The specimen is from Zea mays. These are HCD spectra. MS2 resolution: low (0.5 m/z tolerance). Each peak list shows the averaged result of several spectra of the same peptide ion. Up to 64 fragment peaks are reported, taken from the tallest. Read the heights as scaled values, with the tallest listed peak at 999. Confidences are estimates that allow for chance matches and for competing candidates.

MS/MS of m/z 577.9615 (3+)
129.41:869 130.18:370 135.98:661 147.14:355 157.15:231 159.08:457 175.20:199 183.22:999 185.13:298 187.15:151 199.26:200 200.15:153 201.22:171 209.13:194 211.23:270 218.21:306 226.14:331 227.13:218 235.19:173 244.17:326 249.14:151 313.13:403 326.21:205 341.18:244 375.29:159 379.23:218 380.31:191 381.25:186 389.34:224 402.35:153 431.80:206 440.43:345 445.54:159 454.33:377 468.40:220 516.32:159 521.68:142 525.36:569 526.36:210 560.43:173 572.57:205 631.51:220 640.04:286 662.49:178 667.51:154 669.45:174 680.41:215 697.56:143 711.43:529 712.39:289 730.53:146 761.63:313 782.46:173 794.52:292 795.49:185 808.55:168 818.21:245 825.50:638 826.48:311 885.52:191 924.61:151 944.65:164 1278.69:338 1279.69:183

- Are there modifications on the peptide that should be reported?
  No, none.

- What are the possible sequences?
    PIDKPENINWGSYAK: very strong, 99%

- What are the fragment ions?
  imm(Y) at 135.98 | y1 at 147.14 | imm(W) at 159.08 | a2 at 183.22 | y2-NH3 at 201.22 | b2 at 211.23 | y2 at 218.21 | b3 at 326.21 | y3 at 381.25 | b8-H2O^2 at 445.54 | b4 or b8^2 at 454.33 | y4 at 468.40 | y5 at 525.36 | y5 iso1 at 526.36 | y11^2 at 640.04 | b6-H2O at 662.49 | b12-H2O^2 at 667.51 | b6 at 680.41 | y6 at 711.43 | y6 iso1 at 712.39 | y13^2 at 761.63 | b7 at 794.52 | b7 iso1 at 795.49 | y14^2 at 818.21 | y7 at 825.50 | y7 iso1 at 826.48 | y11 at 1278.69 | y11 iso1 at 1279.69

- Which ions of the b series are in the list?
  b2, b3, b6 and b7.

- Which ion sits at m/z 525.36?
  The identity of the m/z 525.36 peak is y5: the last 5 residues (GSYAK), charge 1+.

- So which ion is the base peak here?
  The ion a2 gives the peak at m/z 183.22; it corresponds to the first 2 residues (PI), charge 1+, minus CO.

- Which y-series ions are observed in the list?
  y1, y2, y3, y4, y5, y6, y7, y11, y13 and y14.